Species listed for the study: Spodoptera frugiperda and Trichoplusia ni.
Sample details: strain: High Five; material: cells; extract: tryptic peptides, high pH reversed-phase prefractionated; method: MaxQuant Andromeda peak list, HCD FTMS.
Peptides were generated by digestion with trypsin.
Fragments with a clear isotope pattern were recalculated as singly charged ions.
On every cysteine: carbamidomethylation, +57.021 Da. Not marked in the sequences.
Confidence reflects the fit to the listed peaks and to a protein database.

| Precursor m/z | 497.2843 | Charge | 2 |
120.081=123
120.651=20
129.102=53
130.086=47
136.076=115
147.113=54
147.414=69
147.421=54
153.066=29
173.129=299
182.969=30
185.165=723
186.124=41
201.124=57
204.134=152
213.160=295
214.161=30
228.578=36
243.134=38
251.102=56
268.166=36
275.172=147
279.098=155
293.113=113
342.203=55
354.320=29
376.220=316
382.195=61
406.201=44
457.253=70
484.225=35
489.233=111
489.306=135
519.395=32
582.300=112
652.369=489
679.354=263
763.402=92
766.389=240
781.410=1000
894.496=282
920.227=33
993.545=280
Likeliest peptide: VLEYITAGK, confident
Monoisotopic mass: 992.5542 Da
Matched intensity: 65%
Bond coverage: 8 of 8
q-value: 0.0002
From protein: Aldehyde dehydrogenase X, mitochondrial-like isoform X1 (LOC113497199, A0A7E5VVR5)
Location: 341-349
Organism: Trichoplusia ni
Precursor neutral mass: 992.554 Da
Fragment annotation:
m/z 129.10: y1-H2O
m/z 130.09: y1-NH3
m/z 136.08: imm(Y)
m/z 147.11: y1
m/z 185.17: a2
m/z 186.12: y2-H2O
m/z 204.13: y2
m/z 213.16: b2
m/z 214.16: b2 iso1
m/z 243.13: int LE
m/z 275.17: y3
m/z 293.11: int EY
m/z 342.20: b3
m/z 376.22: y4
m/z 406.20: int LEY
m/z 489.31: y5
m/z 652.37: y6
m/z 763.40: y7-H2O
m/z 781.41: y7
m/z 894.50: y8